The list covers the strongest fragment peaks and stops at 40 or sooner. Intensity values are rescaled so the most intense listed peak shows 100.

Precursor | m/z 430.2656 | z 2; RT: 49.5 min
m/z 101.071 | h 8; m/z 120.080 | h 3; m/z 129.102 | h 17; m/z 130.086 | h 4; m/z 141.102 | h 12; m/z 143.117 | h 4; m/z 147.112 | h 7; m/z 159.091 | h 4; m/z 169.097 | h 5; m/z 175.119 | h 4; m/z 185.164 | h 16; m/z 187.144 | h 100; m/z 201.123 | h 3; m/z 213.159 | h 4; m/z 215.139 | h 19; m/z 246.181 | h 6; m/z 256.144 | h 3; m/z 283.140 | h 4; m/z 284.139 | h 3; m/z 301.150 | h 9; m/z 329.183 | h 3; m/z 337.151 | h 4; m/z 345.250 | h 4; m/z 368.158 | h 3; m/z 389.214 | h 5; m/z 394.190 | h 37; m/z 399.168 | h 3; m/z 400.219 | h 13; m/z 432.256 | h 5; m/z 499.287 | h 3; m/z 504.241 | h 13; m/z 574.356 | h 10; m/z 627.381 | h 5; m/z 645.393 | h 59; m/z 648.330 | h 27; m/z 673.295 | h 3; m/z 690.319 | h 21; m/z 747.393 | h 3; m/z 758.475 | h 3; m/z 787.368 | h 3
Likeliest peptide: TLATQVVK [99%]
Modifications: none
Precursor error: -1.0 ppm
Explained intensity: 59%
Backbone bonds with an ion: 6 of 7
Fragment matches: 101.07: imm Q, 129.10: y(1)-H2O+, 130.09: y(1)-NH3+, 147.11: y(1)+, 187.14: a(2)+, 215.14: b(2)+, 246.18: y(2)+, 283.14: internal ATQ-H2O, 301.15: internal ATQ, 329.18: internal TQV, 345.25: y(3)+, 400.22: internal ATQV, 574.36: y(5)+, 627.38: y(6)-H2O+, 645.39: y(6)+, 758.48: y(7)+

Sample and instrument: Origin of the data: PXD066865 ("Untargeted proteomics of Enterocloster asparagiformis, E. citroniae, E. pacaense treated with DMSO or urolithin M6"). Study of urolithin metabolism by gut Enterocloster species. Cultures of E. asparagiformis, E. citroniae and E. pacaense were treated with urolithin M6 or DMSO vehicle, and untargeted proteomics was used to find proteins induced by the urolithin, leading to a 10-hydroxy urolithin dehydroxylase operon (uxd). Experimental condition: material: cell lysate; treatment: vehicle (DMSO); time: 4 h. The peptides result from digestion with trypsin. MS instrument: Orbitrap Fusion.